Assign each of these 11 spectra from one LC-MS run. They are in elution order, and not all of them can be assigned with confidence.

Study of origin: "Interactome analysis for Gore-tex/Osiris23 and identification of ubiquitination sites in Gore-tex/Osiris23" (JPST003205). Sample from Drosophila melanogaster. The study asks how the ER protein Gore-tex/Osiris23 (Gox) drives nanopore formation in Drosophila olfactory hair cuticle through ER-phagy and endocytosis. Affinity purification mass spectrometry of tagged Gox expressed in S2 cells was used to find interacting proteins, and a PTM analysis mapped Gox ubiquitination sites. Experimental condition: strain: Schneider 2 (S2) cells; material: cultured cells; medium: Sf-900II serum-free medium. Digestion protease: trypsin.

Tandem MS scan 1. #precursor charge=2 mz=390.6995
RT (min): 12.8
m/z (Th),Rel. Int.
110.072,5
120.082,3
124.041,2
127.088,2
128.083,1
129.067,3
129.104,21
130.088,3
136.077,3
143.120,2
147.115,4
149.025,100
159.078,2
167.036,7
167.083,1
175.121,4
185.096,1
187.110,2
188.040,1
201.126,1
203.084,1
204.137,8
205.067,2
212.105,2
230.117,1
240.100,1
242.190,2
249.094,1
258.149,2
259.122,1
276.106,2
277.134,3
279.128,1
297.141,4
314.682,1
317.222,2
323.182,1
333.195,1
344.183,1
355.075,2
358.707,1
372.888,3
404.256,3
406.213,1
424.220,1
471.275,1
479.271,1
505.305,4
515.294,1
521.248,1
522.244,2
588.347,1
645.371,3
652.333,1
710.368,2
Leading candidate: AGM[Oxidation]TSLKG (prob. 90%)
Explained intensity: 12% | Bond coverage: 5 of 7 | Neutral mass: 779.384 Da | Residues the ladder does not order: A1-G2, K7-G8
Interpreted peaks:
b2+	129.07
y2-NH3+	187.11
y2+	204.14
b3-CH4SO+	212.11
b3+	276.11
y3+	317.22
b7-H2O++	344.18
prec-CH4SO++	358.71
y4+	404.26
y5+	505.31

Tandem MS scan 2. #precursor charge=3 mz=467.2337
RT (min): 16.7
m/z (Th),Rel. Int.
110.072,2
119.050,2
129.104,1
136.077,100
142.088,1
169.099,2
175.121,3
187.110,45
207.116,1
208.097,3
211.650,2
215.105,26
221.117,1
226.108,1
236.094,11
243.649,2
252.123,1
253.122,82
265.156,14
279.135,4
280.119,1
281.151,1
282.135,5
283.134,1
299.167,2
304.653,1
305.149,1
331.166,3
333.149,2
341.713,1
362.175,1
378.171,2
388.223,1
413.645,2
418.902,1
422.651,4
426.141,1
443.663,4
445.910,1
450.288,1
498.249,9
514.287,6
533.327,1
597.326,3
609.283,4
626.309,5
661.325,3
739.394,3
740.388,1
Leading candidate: M[Oxidation]RPLM[Oxidation]LQGHER (prob. 90%)
Explained intensity: 12% | Bond coverage: 6 of 10 | Neutral mass: 1398.679 Da | Residues the ladder does not order: M1-L4, H9-E10
Interpreted peaks:
H immonium	110.07
y1+	175.12
y3++	221.12
y5-H2O++	304.65
b5++	331.17
prec-CH4SO+++	445.91
b4-CH4SO+	450.29
y4+	498.25
b4+	514.29
b5-CH4SO+	597.33
y5-NH3+	609.28
y5+	626.31
b5+	661.33
y6+	739.39

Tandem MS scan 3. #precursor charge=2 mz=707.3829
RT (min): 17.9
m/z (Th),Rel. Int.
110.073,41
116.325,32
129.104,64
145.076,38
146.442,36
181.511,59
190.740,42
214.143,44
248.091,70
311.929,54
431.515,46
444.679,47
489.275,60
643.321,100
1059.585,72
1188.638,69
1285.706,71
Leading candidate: KPETIVEQPASSK (prob. 60%)
Neutral mass: 1412.751 Da
Interpreted peaks:
y5+	489.28
y10+	1059.59

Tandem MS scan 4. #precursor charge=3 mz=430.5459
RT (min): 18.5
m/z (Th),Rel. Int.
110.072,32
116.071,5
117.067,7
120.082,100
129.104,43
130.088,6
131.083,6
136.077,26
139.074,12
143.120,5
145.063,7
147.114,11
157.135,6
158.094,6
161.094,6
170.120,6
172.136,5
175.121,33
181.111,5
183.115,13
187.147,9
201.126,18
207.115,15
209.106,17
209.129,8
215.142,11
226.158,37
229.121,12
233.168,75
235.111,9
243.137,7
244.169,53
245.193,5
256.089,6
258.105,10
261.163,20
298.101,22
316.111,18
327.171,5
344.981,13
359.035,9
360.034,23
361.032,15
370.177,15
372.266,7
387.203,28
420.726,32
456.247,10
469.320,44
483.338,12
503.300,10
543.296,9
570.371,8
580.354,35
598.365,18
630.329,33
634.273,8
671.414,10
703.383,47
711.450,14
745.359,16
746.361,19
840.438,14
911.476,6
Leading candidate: GSAYAHAENTLR (prob. 99%)
Explained intensity: 20% | Bond coverage: 6 of 11 | Neutral mass: 1288.616 Da | Residues the ladder does not order: G1-S2, A3-Y4, A7-E8, N9-L11
Interpreted peaks:
H immonium	110.07
a2+	117.07
Y immonium	136.08
b2+	145.06
y1-NH3+	158.09
y1+	175.12
y7++	420.73
y8++	456.25
y4+	503.30
y6+	703.38
y7+	840.44
y8+	911.48

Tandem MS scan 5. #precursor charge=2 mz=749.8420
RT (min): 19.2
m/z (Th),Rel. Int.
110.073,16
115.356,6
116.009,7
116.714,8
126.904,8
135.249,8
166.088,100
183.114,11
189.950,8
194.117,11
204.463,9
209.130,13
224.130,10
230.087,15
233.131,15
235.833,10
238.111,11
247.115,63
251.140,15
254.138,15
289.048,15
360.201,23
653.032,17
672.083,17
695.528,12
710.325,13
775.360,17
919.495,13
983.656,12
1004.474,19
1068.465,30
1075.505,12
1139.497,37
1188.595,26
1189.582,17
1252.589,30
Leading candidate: VM[Oxidation]IATQEEM[Oxidation]ESAK (prob. 90%)
Explained intensity: 37% | Bond coverage: 3 of 12 | Neutral mass: 1497.669 Da | Residues the ladder does not order: V1-M2, T5-K13
Interpreted peaks:
b2-CH4SO+	183.11
b2+	247.12
b3+	360.20
y7-CH4SO+	775.36
y9+	1068.47
y10-CH4SO+	1075.51
y10+	1139.50
y11-CH4SO+	1188.60
y11+	1252.59

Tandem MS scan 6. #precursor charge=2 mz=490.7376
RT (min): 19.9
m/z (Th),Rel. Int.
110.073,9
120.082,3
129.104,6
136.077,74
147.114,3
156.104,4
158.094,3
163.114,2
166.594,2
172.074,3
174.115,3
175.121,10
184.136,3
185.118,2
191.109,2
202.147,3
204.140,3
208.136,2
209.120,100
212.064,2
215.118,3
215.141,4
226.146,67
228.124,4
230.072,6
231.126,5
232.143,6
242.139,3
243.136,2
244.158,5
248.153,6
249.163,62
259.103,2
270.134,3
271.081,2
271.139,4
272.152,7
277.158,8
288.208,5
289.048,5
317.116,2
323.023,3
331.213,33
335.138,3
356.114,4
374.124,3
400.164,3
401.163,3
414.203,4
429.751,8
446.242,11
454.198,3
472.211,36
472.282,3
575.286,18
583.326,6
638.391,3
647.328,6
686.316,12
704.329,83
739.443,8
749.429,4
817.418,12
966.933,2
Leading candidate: YIEEDVGR (prob. 99%)
Explained intensity: 48% | Bond coverage: 7 of 7 | Neutral mass: 979.461 Da | Residues the ladder does not order: none
Interpreted peaks:
Y immonium	136.08
y1-NH3+	158.09
y1+	175.12
y2-NH3+	215.12
internal IE-CO	215.14
y2+	232.14
internal IE	243.14
a2+	249.16
b2+	277.16
y3+	331.21
internal EED-H2O	356.11
internal EED	374.12
y4+	446.24
y5+	575.29
y6-H2O+	686.32
y6+	704.33
y7+	817.42

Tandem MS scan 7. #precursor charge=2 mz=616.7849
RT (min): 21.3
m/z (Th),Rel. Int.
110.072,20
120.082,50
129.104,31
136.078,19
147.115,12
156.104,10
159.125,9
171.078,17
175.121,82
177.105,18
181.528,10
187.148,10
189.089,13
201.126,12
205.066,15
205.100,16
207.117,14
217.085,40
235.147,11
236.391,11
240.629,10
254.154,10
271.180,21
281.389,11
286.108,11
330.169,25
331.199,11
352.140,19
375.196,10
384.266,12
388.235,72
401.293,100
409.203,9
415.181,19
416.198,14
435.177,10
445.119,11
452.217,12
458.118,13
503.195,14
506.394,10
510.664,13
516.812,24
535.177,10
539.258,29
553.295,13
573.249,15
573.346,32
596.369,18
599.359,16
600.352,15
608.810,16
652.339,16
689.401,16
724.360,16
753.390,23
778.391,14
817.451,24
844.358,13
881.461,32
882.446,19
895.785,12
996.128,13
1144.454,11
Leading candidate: FGM[Oxidation]GATLSGTM[Oxidation]K (prob. 90%)
Explained intensity: 24% | Bond coverage: 7 of 11 | Neutral mass: 1231.555 Da | Residues the ladder does not order: F1-G2, G4-A5, G9-M11
Interpreted peaks:
F immonium	120.08
y1-H2O+	129.10
y1+	147.12
a2+	177.11
b2+	205.10
y3-CH4SO+	331.20
b3+	352.14
b5-CH4SO+	416.20
y4+	452.22
y5+	539.26
y6+	652.34
y7+	753.39
y9-CH4SO+	817.45
y9+	881.46

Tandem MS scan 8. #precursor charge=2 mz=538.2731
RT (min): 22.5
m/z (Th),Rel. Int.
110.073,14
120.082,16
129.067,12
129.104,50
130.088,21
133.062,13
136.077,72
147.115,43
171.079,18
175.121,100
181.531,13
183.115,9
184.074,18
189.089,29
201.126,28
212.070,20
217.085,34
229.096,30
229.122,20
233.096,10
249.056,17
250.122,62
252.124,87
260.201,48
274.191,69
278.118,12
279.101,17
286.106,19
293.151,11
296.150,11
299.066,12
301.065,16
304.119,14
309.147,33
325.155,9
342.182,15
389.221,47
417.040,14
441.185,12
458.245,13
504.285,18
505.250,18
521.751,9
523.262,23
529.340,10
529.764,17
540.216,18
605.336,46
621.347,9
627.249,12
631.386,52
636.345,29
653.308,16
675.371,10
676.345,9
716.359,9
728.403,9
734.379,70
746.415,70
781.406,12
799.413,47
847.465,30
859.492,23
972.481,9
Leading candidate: NNLETSIER (prob. 99%)
Explained intensity: 21% | Bond coverage: 5 of 8 | Neutral mass: 1074.532 Da | Residues the ladder does not order: S6-E8
Interpreted peaks:
y1+	175.12
b2-NH3+	212.07
b2+	229.10
b3-NH3+	325.16
b3+	342.18
y4+	504.29
prec-NH3++	529.76
y5+	605.34
y6+	734.38
y7+	847.47

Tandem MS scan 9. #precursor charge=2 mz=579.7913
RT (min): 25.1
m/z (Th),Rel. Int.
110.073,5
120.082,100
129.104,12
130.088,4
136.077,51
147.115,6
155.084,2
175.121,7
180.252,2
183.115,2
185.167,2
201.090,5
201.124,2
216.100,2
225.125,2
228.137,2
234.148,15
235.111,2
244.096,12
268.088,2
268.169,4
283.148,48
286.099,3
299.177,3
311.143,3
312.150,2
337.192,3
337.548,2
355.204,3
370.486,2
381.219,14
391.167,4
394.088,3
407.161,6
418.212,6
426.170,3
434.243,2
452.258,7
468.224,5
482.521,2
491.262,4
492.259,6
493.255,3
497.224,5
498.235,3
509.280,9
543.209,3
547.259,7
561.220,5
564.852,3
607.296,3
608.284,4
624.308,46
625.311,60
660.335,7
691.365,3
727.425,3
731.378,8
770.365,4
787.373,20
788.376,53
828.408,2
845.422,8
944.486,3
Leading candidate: EAINALEAGDR (prob. 90%)
Explained intensity: 8% | Bond coverage: 7 of 10 | Neutral mass: 1157.568 Da | Residues the ladder does not order: E1-A2, A8-D10
Interpreted peaks:
y1+	175.12
b2+	201.09
y4+	418.21
y5+	547.26
y6+	660.34
y7+	731.38
y8+	845.42

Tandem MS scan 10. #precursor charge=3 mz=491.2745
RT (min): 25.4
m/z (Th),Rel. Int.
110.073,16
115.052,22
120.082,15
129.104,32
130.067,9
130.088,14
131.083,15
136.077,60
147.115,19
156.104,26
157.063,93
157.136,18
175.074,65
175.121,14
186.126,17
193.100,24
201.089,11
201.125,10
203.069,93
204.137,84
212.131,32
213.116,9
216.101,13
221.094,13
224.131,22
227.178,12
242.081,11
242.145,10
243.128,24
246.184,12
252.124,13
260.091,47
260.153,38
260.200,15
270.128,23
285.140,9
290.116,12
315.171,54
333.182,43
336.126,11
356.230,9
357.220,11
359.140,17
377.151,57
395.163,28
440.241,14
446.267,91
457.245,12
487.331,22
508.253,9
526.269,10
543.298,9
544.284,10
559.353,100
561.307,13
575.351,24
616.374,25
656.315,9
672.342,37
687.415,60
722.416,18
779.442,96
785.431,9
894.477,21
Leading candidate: KQAESQIAELQVK (prob. 90%)
Explained intensity: 16% | Bond coverage: 8 of 12 | Neutral mass: 1470.802 Da | Residues the ladder does not order: K1-E4, L10-Q11
Interpreted peaks:
b2-H2O++	120.08
y1-H2O+	129.10
y1-NH3+	130.09
y1+	147.12
y2+	246.18
y3-NH3+	357.22
b4+	457.25
y4+	487.33
b5-H2O+	526.27
b5+	544.28
y5+	616.37
b6+	672.34
y6+	687.42
b7+	785.43
Looks chimeric with: SDGYILEGK, 2+, precursor 491.25. Ions: b2+ 203.07, y2+ 204.14, b3+ 260.09, y3+ 333.18, y4+ 446.27, y5+ 559.35, y6+ 722.42, y7+ 779.44

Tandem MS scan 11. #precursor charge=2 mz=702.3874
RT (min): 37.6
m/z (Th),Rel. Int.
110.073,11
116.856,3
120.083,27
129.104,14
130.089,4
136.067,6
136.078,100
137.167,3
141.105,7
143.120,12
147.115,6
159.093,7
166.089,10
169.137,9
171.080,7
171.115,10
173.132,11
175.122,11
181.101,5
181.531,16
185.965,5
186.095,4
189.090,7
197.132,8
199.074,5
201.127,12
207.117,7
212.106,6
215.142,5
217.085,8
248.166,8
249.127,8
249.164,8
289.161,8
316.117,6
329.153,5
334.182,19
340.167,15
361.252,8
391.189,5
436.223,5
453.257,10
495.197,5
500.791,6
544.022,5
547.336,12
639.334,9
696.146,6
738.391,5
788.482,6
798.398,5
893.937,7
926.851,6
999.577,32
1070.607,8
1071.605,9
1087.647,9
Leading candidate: GLYAPNQLWLTK (prob. 90%)
Explained intensity: 48% | Bond coverage: 8 of 11 | Neutral mass: 1402.760 Da | Residues the ladder does not order: G1-L2, P5-N6, Q7-L8
Interpreted peaks:
y1-H2O+	129.10
y1-NH3+	130.09
Y immonium	136.08
a2+	143.12
y1+	147.12
W immonium	159.09
b2+	171.12
y2+	248.17
b3+	334.18
internal PNQ	340.17
y3+	361.25
y4+	547.34
internal PNQLW	639.33
y6+	788.48
y8+	999.58
y9+	1070.61
y9+ isotope	1071.61